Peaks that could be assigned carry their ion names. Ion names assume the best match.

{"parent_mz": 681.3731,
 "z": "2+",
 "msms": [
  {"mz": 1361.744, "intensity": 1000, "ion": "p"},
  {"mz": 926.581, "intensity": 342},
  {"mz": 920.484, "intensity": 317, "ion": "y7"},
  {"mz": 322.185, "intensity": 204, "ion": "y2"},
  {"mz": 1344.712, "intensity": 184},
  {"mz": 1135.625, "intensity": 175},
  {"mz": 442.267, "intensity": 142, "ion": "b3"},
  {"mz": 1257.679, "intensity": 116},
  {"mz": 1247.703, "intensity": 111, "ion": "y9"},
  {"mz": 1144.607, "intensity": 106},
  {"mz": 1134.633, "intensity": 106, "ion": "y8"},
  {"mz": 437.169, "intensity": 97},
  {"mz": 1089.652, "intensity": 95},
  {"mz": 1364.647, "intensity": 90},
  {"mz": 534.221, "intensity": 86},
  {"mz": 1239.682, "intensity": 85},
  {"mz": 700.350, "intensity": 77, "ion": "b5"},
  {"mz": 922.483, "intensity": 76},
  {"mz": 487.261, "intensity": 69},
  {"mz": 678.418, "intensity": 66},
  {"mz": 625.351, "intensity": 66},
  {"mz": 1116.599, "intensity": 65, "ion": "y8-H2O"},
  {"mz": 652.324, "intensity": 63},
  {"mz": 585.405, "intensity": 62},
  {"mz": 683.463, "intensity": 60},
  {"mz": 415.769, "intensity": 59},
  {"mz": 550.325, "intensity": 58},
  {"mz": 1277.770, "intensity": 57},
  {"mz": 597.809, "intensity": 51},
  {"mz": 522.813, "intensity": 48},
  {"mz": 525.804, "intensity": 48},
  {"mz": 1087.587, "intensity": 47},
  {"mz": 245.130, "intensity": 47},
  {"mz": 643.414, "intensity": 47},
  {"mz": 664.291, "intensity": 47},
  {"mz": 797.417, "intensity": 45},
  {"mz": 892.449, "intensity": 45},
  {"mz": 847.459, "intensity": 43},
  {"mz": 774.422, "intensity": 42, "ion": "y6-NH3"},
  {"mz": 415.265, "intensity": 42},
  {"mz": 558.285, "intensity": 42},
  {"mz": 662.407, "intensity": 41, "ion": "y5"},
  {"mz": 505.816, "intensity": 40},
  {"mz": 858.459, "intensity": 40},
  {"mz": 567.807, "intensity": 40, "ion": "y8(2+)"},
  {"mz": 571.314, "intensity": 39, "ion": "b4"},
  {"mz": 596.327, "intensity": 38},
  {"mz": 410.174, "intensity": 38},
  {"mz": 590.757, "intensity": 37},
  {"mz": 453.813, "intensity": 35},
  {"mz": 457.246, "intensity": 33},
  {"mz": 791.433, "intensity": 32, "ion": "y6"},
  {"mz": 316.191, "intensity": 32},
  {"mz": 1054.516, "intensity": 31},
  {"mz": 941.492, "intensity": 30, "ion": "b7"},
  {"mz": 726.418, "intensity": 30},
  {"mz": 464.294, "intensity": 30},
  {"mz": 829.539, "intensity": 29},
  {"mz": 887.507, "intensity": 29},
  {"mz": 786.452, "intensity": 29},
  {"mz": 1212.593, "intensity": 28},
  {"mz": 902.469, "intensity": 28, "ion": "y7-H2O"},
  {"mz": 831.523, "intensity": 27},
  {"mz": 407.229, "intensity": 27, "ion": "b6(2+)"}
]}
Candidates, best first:
1) NLK(+86.04)EELQVFR, probability 90%
Modified residues: hydroxyisobutyrylation on K3
Chemical formula: C61H100N16O19
Calculated monoisotopic mass: 1360.7351 Da
Error: -2.5 ppm
Bond coverage: 8 of 9
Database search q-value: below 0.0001
Protein match: pre-mRNA 3' end processing protein WDR33 (Wdr33, Q8K4P0)
Protein positions: 319-328
Observed mass: 1360.732 Da

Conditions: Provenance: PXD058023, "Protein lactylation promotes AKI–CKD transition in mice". The biological source of the sample is Mus musculus. The sample: material: kidney. The proteins had been digested by trypsin. These spectra were measured on timsTOF Pro. Fragment m/z values are singly charged equivalents where a charge could be assigned, and as recorded otherwise.